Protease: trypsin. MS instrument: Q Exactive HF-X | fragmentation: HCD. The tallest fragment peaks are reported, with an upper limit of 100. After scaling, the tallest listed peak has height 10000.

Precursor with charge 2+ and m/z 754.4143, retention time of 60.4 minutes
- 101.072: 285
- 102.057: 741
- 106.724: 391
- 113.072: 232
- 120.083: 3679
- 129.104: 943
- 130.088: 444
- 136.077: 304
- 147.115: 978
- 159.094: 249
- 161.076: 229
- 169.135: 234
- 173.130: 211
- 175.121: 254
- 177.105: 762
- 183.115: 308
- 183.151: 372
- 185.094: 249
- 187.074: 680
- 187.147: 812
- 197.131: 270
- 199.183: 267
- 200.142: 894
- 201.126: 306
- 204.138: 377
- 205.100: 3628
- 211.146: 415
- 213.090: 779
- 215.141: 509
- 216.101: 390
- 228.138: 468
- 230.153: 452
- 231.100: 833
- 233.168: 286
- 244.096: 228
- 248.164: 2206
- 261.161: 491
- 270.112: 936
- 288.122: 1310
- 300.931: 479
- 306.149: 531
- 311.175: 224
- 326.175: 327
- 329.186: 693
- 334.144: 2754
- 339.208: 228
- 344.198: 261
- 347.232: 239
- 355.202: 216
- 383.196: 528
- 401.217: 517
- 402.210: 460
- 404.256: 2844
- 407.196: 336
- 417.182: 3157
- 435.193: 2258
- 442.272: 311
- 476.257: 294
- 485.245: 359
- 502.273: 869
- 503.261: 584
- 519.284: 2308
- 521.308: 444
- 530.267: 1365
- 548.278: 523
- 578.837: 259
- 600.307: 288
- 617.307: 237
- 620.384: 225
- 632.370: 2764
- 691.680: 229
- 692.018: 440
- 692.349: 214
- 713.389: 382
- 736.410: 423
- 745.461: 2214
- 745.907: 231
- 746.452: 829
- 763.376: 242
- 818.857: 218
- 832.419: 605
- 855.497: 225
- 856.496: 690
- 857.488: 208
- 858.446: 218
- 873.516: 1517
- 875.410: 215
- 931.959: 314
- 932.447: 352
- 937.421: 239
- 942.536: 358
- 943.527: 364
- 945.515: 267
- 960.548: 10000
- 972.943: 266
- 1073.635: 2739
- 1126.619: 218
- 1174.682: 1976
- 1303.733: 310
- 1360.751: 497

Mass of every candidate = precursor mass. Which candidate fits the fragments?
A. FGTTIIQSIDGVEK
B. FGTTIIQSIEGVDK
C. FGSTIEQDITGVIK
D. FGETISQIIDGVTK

D
Ion matches (b and y): 6 for A, 6 for B, 6 for C and 17 for D.

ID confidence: almost certain, 99%
Ion assignments: imm. Q at 101.072 | imm. E at 102.057 | imm. F at 120.083 | y1-H2O at 129.104 | y1-NH3 at 130.088 | y1 at 147.115 | internal IS-CO at 173.130 | a2 at 177.105 | internal IS-H2O at 183.115 | internal GE at 187.074 | internal TI-CO at 187.147 | internal TI-H2O at 197.131 | internal IS at 201.126 | b2 at 205.100 | internal ET-H2O at 213.090 | internal TI at 215.141 | internal SQ at 216.101 | y2-H2O at 230.153 | internal ET at 231.100 | y2 at 248.164 | internal GET-H2O at 270.112 | internal GET at 288.122 | a3 at 306.149 | internal ISQ-H2O at 311.175 | internal ISQ at 329.186 | b3 at 334.144 | y3 at 347.232 | y4 at 404.256 | a4 at 407.196 | b4-H2O at 417.182 | b4 at 435.193 | internal ISQI at 442.272 | y5 at 519.284 | b5-H2O at 530.267 | b5 at 548.278 | y11-H2O++ at 578.837 | b6-H2O at 617.307 | y6 at 632.370 | y7 at 745.461 | parent-NH3++ at 745.907 | b7 at 763.376 | y8-H2O at 855.497 | y8-NH3 at 856.496 | b8-H2O at 858.446 | y8 at 873.516 | y9-H2O at 942.536 | y9-NH3 at 943.527 | y9 at 960.548 | y10 at 1073.635 | y11 at 1174.682 | y12 at 1303.733 | y13 at 1360.751